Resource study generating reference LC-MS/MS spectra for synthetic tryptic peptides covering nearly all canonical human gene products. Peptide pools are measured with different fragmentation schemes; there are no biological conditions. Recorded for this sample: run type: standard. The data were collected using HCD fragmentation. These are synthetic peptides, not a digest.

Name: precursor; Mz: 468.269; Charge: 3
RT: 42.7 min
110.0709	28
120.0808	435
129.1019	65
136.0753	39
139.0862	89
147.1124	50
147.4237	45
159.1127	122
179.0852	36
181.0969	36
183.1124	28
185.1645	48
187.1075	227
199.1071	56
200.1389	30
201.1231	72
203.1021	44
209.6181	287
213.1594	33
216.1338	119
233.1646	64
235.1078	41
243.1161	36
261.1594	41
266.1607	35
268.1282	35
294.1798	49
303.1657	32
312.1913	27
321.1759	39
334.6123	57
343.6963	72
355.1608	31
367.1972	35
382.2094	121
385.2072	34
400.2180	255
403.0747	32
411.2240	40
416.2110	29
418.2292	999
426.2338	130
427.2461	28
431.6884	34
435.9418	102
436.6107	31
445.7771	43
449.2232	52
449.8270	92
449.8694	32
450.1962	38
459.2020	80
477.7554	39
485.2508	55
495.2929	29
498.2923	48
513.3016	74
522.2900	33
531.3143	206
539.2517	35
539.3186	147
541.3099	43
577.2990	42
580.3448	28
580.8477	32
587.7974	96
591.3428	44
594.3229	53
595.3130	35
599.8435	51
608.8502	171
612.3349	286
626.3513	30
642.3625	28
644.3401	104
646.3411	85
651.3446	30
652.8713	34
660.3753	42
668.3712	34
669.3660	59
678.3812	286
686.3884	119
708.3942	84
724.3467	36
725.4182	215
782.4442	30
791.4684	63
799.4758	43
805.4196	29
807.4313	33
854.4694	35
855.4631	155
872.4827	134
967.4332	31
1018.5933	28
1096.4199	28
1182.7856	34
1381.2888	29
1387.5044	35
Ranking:
- VSPTLNIFIPSSK (0.99)
Modified residues: none | Share of listed intensity explained: 66% | Bonds covered: 9 of 12 | Residues whose order the peaks leave open: V1-S2, P3-T4
Peak assignments: y1 at 147.11, y3 at 321.18, y4 at 418.23, y4^2 at 209.62, y5 at 531.31, y5^2 at 266.16, y6 at 678.38, y7 at 791.47, y9 at 1018.59, y11^2 at 608.85, b2 at 187.11, b4 at 385.21, b5 at 498.29, b6 at 612.33, b7 at 725.42, b8 at 872.48, y1-H2O at 129.10, y2-H2O at 216.13, y3-H2O at 303.17, y4-H2O at 400.22, y5-H2O at 513.30, y6-H2O at 660.38, y11-H2O^2 at 599.84, b4-H2O at 367.20, b6-H2O at 594.32, b6-NH3 at 595.31, b7-NH3 at 708.39, b8-H2O at 854.47, b8-NH3 at 855.46, a2 at 159.11, int PT-H2O at 181.10, int PT at 199.11, int IF-CO at 233.16, int IF at 261.16, int PTL-H2O at 294.18, int PTL at 312.19, int PTLN at 426.23, int PTLNI at 539.32, int PTLNIF at 686.39, imm F at 120.08